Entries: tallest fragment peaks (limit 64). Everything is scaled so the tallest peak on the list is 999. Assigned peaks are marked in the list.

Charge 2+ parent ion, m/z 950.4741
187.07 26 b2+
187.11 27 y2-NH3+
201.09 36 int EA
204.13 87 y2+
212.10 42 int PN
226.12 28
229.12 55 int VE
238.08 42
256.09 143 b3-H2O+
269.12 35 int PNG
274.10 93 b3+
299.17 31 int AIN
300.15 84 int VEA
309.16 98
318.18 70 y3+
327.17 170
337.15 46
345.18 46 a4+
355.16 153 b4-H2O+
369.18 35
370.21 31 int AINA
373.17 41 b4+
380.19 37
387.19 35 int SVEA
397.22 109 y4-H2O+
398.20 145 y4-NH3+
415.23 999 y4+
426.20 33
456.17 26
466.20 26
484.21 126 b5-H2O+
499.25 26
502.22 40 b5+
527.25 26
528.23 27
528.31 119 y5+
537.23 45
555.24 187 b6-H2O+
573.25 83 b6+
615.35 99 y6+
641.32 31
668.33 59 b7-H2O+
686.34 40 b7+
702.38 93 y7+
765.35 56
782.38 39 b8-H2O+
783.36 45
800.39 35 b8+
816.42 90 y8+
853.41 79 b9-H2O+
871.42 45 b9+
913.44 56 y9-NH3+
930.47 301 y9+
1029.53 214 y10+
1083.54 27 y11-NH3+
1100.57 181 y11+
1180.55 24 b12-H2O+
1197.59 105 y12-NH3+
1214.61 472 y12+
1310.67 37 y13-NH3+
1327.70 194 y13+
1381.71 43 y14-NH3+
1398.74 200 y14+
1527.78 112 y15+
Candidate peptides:
- EGSVEAINAVNNSSLPNGK, 99%
Mods: none
Monoisotopic mass: 1898.9334 Da
Mass error: +0.1 ppm
Cleavages seen: 16 of 18
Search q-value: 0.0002
From protein: UBP3-associated protein BRE5 (BRE5, P53741)

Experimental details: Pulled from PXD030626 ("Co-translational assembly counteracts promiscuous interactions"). The biological source of the sample is Saccharomyces cerevisiae. Conditions of this sample: material: affinity pull-down eluate. Digest: trypsin. Spectra were acquired on Orbitrap Fusion Lumos. Where isotope peaks gave a fragment's charge, it was converted to its singly charged m/z.